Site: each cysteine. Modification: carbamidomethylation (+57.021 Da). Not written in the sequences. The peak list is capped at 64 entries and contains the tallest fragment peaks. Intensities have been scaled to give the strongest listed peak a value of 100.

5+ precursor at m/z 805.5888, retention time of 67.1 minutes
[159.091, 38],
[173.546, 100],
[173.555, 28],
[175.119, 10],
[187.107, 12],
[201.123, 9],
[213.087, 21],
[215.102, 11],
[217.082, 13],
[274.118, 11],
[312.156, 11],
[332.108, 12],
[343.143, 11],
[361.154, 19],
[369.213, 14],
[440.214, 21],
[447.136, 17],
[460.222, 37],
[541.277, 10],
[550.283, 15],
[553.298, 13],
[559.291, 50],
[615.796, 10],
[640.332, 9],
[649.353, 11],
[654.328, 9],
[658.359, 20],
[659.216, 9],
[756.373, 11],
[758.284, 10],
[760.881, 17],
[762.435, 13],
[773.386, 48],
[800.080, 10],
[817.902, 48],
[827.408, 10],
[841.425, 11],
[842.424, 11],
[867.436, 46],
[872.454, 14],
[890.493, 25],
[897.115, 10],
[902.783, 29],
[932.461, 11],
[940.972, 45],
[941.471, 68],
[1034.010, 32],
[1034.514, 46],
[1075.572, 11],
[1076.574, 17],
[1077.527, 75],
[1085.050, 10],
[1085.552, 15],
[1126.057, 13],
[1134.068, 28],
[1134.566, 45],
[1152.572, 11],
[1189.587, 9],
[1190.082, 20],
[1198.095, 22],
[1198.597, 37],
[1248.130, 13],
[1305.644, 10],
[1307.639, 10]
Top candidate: VTCVVVDVSEDDPDVQISWFVNNVEVHTAQTQTHR
Confidence: 99%
PTMs: only the fixed ones; Molecular formula: C173H267N49O60S; Monoisotopic mass: 4022.9069 Da; Precursor error: +0.2 ppm; Matched intensity: 73%; Bond coverage: 19 of 34; Neutral mass: 4022.908 Da; Residues the ladder does not order: V1-T2, S9-D12, P13-V15, N23-V24, E25-T28, A29-H34
Labelled peaks: 175.119 y1 +R | 841.425 y7 | 1307.639 y11 | 654.328 y11++ | 760.881 y13++ +NV | 817.902 y14++ +N | 867.436 y15++ +V | 940.972 y16++ +F | 1034.010 y17++ +W | 1077.527 y18++ +S | 1134.068 y19++ +I | 1198.095 y20++ +Q | 902.783 y23+++ +PDV | 201.123 b2 +VT | 361.154 b3 +C | 460.222 b4 +V | 559.291 b5 +V | 658.359 b6 +V | 773.386 b7 +D | 872.454 b8 +V | 932.461 y16-NH3++ | 1189.587 y20-NH3++ | 343.143 b3-H2O | 941.471 b9-H2O | 187.107 int VS | 213.087 int DP | 215.102 int VD | 217.082 int SE | 274.118 int SW | 312.156 int PDV | 332.108 int SED | 440.214 int PDVQ | 447.136 int SEDD | 553.298 int PDVQI | 640.332 int PDVQIS | 159.091 immonium W | 842.424 y7 M+1 | 1034.514 y17++ M+1 | 1134.566 y19++ M+1 | 1190.082 y20-NH3++ M+1 | 1198.597 y20++ M+1

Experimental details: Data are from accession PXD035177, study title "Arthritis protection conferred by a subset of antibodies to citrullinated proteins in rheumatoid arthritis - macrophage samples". The sample was obtained from Mus musculus. The sample: material: macrophage protein extract; treatment: LPS stimulation overnight; dose: 500 ng/ml LPS; extract: immunoprecipitation with biotinylated monoclonal antibody. The peptides come from proteins digested with trypsin. Spectra were recorded on Orbitrap Fusion Lumos using HCD fragmentation.